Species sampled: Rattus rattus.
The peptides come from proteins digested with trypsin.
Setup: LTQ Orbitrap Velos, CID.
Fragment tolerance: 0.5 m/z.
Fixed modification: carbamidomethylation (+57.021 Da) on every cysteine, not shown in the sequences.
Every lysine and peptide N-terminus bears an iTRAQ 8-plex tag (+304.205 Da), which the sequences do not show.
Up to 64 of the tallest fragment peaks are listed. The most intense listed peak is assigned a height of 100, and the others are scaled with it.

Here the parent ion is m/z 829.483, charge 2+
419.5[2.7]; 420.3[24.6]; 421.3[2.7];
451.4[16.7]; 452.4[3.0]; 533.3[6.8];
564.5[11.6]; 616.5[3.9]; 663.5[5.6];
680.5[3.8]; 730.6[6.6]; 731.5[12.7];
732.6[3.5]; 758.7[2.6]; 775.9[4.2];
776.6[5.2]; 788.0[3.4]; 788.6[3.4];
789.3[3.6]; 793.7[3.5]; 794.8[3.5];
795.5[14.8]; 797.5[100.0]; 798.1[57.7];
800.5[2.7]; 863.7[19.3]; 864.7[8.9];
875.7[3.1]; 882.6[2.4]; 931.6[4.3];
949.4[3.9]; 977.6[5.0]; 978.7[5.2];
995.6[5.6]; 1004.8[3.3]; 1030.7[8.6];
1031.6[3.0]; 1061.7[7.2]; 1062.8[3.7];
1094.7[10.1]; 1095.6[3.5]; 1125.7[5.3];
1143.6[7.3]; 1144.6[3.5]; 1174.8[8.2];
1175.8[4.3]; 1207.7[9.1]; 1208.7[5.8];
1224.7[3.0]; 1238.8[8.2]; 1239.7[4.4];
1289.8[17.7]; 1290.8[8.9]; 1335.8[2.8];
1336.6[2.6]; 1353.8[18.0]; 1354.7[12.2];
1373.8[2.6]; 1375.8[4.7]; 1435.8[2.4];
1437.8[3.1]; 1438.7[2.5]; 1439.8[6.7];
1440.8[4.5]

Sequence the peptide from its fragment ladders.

The precursor appears at m/z 829.483 with charge 2+; its neutral mass is 1656.951 Da.

With water plus a proton (19.018) as the starting point, the y ladder from the C-terminus reads:
y1 451.4: +432.4 = K(+304.21)
y2 564.5: +113.1 = L/I
y3 663.5: +99.0 = V
y4 776.6: +113.1 = L/I
y5 863.7: +87.1 = S
y6 978.7: +115.0 = D
y7 1125.7: +147.0 = maybe F, or M(+15.99)
y8 1238.8: +113.1 = L/I
Last y ion to whole peptide (MH+): 419.2 = D with the terminal +304.21

b series, N-terminal residue first, counted from a proton (1.007):
b1 420.3: +419.3 = D with the terminal +304.21
b2 533.3: +113.0 = L/I
b3 680.5: +147.2 = maybe F, or M(+15.99)
b4 795.5: +115.0 = D
b5 882.6: +87.1 = S
b6 995.6: +113.0 = L/I
b7 1094.7: +99.1 = V
b8 1207.7: +113.0 = L/I
From the end of the b ladder to the whole peptide (MH+, less water): 432.2 = K(+304.21)

These steps get as far as DL<gap 147.2>DSLVLK, leaving the gaps open. Mass does not tell L from I, so L stands for either.

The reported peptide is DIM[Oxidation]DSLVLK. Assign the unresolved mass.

147.2 = M[Oxidation] (calculated 147.035)
Whole peptide: calculated 1656.958 Da, measured 1656.951.

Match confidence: almost certain
Fragment annotation:
- 451.4: y1+
- 564.5: y2+
- 663.5: y3+
- 776.6: y4+
- 863.7: y5+
- 978.7: y6+
- 1125.7: y7+
- 1238.8: y8+
- 420.3: b1+
- 533.3: b2+
- 680.5: b3+
- 795.5: b4+
- 882.6: b5+
- 995.6: b6+
- 1094.7: b7+
- 1207.7: b8+
- 977.6: b6-H2O+
- 421.3: b1+ isotope
- 452.4: y1+ isotope
- 864.7: y5+ isotope
- 1095.6: b7+ isotope
- 1208.7: b8+ isotope
- 1239.7: y8+ isotope